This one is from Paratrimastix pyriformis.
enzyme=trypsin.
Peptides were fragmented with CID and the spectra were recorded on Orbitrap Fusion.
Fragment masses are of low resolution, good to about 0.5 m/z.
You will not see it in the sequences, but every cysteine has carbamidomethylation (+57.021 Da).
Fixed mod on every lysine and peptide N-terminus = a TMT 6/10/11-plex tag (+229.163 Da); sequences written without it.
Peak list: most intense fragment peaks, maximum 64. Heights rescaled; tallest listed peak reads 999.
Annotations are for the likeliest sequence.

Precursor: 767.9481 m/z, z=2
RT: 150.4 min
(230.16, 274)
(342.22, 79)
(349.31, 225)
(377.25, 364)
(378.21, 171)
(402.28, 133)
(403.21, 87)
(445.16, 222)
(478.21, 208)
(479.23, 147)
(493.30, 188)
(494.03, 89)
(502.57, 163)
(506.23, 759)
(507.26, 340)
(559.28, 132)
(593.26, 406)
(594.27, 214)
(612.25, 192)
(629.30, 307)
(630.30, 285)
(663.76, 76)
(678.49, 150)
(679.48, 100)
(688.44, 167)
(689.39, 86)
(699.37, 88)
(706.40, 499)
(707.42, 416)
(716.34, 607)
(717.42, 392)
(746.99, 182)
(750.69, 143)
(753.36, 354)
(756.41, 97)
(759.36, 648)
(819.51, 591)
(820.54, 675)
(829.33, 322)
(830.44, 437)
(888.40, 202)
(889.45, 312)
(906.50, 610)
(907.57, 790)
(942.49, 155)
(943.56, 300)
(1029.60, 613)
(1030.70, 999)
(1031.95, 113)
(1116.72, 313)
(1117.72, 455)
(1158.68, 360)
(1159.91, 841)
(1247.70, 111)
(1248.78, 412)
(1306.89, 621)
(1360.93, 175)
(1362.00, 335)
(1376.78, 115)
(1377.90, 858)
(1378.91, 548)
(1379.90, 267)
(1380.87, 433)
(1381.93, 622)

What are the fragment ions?
y5: 629.30
y6: 716.34
y7: 829.33
y8: 942.49
y9: 1029.60
y10: 1158.68
b1: 377.25
b2: 506.23
b3: 593.26
b4: 706.40
b5: 819.51
b6: 906.50
b8: 1116.72
b9: 1247.70
y3-NH3: 402.28
y5-NH3: 612.25
y6-NH3: 699.37
b4-H2O: 688.44
b6-H2O: 888.40
a1: 349.31
a2: 478.21
a4: 678.49
b2 isotope: 507.26
b4-H2O isotope: 689.39

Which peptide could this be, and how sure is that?
FESLLSPIMLR
Match confidence: confident, 99%

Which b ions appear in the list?
b1, b2, b3, b4, b5, b6, b8 and b9.

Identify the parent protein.
Ion-transporting P-type ATPase (PAPYR_761, A0ABQ8UUE7), residues 819 to 829.

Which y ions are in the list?
y5, y6, y7, y8, y9 and y10.